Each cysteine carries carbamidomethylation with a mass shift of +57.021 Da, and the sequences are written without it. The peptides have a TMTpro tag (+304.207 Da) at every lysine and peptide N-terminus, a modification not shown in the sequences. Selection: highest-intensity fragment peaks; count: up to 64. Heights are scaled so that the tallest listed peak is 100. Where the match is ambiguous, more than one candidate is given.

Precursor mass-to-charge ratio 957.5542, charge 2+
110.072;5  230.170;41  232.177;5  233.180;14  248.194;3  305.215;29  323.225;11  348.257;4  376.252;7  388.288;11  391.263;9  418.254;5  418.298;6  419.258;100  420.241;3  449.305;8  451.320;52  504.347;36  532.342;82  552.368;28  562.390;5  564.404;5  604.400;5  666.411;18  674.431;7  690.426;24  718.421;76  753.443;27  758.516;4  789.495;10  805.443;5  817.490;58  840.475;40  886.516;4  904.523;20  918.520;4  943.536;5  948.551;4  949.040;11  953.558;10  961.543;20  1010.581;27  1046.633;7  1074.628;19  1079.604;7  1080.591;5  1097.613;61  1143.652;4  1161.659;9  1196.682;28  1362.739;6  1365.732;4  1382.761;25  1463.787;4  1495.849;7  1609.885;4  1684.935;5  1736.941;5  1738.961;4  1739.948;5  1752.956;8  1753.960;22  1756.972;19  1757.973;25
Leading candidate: NIWVSGLSSNTK
Probability: 99%
Formula: C73[13C]14H142N18[15N]4O25; Explained intensity: 77%; Protein: SAFB-like transcription modulator (SLTM, Q9NWH9); Species: Homo sapiens; Precursor neutral mass: 1913.094 Da; Order not fixed by the main ion series: none
Identified fragments:
110.072;5 [none]  230.170;41 [none]  232.177;5 [none]  233.180;14 [none]  248.194;3 [none]  305.215;29 [intact tag]  323.225;11 [none]  348.257;4 [none]  376.252;7 [none]  388.288;11 [none]  391.263;9 [a1]  418.254;5 [none]  418.298;6 [none]  419.258;100 [b1]  420.241;3 [none]  449.305;8 [none]  451.320;52 [y1]  504.347;36 [a2]  532.342;82 [b2]  552.368;28 [y2]  562.390;5 [none]  564.404;5 [none]  604.400;5 [none]  666.411;18 [y3]  674.431;7 [none]  690.426;24 [a3]  718.421;76 [b3]  753.443;27 [y4]  758.516;4 [none]  789.495;10 [a4]  805.443;5 [none]  817.490;58 [b4]  840.475;40 [y5]  886.516;4 [b5-H2O]  904.523;20 [b5]  918.520;4 [none]  943.536;5 [b6-H2O]  948.551;4 [precursor-H2O++]  949.040;11 [precursor-NH3++]  953.558;10 [y6]  961.543;20 [b6]  1010.581;27 [y7]  1046.633;7 [a7]  1074.628;19 [b7]  1079.604;7 [y8-H2O]  1080.591;5 [y8-NH3]  1097.613;61 [y8]  1143.652;4 [b8-H2O]  1161.659;9 [b8]  1196.682;28 [y9]  1362.739;6 [b10]  1365.732;4 [y10-NH3]  1382.761;25 [y10]  1463.787;4 [b11]  1495.849;7 [y11]  1609.885;4 [none]  1684.935;5 [none]  1736.941;5 [none]  1738.961;4 [none]  1739.948;5 [none]  1752.956;8 [none]  1753.960;22 [none]  1756.972;19 [none]  1757.973;25 [none]

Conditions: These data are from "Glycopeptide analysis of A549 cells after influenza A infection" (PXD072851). Sample conditions: organism: Homo sapiens; influenza A virus; strain: A549; material: cells; fraction: F14. The digestion used trypsin. Tandem mass spectra were obtained by HCD.